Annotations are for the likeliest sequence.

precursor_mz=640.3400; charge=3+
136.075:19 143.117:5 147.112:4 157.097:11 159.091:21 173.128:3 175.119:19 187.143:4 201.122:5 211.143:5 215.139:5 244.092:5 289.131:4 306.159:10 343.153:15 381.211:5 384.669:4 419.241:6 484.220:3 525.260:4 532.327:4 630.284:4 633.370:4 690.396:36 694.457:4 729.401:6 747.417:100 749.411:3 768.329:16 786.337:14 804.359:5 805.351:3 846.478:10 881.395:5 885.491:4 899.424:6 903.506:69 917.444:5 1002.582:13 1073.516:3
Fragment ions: 175.119 -> y1; 306.159 -> y2; 419.241 -> y3; 532.327 -> y4; 633.370 -> y5; 690.396 -> y6; 747.417 -> y7; 846.478 -> y8; 903.506 -> y9; 1002.582 -> y10; 244.092 -> b2; 630.284 -> b5; 804.359 -> b7; 917.444 -> b8; 1073.516 -> b10; 289.131 -> y2-NH3; 729.401 -> y7-H2O; 885.491 -> y9-H2O; 786.337 -> b7-H2O; 899.424 -> b8-H2O; 157.097 -> int. VG; 173.128 -> int. SI-CO; 187.143 -> int. TI-CO; 201.122 -> int. SI; 215.139 -> int. TI; 159.091 -> imm. W
Best match: QDVWTSSIVGVGGTILMR
Match confidence: very strong, 99%
Modified residues: none
Chemical formula: C84H139N23O26S
Monoisotopic mass: 1917.9982 Da
Precursor mass error: -0.0 ppm
Matched intensity: 79%
Cleavages seen: 13 of 17

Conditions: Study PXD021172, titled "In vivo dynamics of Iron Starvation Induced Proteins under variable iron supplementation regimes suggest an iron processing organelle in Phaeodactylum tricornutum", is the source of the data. Derived from Phaeodactylum tricornutum. Conditions of this sample: material: cells. The peptides result from digestion with trypsin. Which instrument? Q Exactive Plus.